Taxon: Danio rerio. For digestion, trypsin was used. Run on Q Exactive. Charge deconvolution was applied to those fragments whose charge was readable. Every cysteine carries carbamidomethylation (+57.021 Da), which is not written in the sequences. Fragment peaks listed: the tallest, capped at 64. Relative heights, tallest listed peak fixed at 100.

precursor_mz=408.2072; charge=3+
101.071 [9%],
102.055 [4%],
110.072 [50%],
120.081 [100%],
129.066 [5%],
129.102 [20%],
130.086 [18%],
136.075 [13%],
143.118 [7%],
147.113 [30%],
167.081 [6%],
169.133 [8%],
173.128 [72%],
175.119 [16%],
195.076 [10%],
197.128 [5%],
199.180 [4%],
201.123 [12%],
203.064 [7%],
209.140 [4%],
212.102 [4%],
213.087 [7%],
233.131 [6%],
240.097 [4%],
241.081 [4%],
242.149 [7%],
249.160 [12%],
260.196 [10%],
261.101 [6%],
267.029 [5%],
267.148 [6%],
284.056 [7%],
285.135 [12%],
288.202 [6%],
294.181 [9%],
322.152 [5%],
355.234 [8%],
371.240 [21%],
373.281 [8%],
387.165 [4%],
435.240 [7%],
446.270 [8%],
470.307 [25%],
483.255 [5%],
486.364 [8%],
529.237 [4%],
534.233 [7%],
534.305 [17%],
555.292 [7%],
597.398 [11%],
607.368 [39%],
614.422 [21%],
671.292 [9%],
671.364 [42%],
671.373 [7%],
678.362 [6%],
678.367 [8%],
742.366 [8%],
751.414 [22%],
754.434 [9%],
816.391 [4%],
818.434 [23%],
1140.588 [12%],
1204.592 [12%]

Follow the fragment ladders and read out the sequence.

The precursor at m/z 408.2072 with charge 3+ has a neutral mass of 1221.600 Da.

y series, read from the C-terminus, beginning at water plus a proton (19.018):
y1 175.119: +156.101 = R
y2 288.202: +113.083 = L/I
y3 435.240: +147.038 = M(+15.99)
y4 534.305: +99.065 = V
y5 671.364: +137.059 = H
y6 818.434: +147.070 = F
Difference between MH+ and the last y ion: 404.17 = unidentified residues

Reading, N- to C-terminus: (404.17 Da)FHVM[Oxidation]LR (unresolved stretches are given as masses). L = Leu or Ile.

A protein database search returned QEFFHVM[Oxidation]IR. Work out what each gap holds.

QEF weighs 404.170, for the gap of 404.17.
Peptide mass: 1221.596 Da (calculated).

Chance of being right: 99%
Peak labels: 120.08 [F immonium], 110.07 [H immonium], 671.36 [y5+], 607.37 [y5-CH4SO+], 470.31 [y4-CH4SO+], 818.43 [y6+], 371.24 [y3-CH4SO+], 534.31 [y4+], 175.12 [y1+], 754.43 [y6-CH4SO+], 101.07 [a1+], 671.29 [b5-H2O+], 534.23 [b4-H2O+], 435.24 [y3+], 288.20 [y2+], 483.26 [y7++], 240.10 [b2-H2O+], 241.08 [b2-NH3+], 387.17 [b3-H2O+], 102.06 [E immonium]